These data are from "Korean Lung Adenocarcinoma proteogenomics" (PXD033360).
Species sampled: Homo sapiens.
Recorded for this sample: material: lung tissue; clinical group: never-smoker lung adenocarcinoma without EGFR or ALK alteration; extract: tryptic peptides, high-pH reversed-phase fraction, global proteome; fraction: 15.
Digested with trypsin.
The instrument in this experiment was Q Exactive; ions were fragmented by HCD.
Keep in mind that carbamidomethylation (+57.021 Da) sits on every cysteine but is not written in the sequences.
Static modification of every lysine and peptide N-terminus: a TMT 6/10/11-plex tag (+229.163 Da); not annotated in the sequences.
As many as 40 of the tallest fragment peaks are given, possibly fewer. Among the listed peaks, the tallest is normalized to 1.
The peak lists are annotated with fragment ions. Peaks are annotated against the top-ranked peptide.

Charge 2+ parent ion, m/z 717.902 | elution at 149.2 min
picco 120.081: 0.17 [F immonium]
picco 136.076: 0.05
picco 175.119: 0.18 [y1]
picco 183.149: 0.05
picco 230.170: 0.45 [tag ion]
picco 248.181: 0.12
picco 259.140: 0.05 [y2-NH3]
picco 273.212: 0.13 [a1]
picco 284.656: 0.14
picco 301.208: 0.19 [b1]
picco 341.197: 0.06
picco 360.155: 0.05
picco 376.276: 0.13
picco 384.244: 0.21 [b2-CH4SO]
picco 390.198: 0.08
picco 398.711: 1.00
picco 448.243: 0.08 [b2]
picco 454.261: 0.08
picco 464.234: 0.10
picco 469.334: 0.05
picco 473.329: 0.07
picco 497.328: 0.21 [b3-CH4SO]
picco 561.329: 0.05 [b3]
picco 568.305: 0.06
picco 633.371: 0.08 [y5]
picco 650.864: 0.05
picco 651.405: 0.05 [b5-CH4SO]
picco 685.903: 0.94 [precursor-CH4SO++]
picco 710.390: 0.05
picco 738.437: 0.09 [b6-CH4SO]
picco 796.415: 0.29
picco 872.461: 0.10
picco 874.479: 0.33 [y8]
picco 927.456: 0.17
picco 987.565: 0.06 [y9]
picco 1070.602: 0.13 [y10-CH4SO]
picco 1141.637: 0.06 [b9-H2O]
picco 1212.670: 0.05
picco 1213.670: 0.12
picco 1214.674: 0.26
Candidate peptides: {"AM[Oxidation]LPGSPLFTR": "99%"}
Mods: oxidation on M2
Chemical formula: C62[13C]4H108N15[15N]O17S
Calculated monoisotopic mass: 1433.7904 Da
Bonds covered: 5 of 10
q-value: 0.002
Protein: RelA-associated inhibitor (PPP1R13L, Q8WUF5)
Residues: 390-400
Taxon: Homo sapiens
Precursor neutral mass: 1433.789 Da
Stretches of unproven order: P4-S6, P7-T10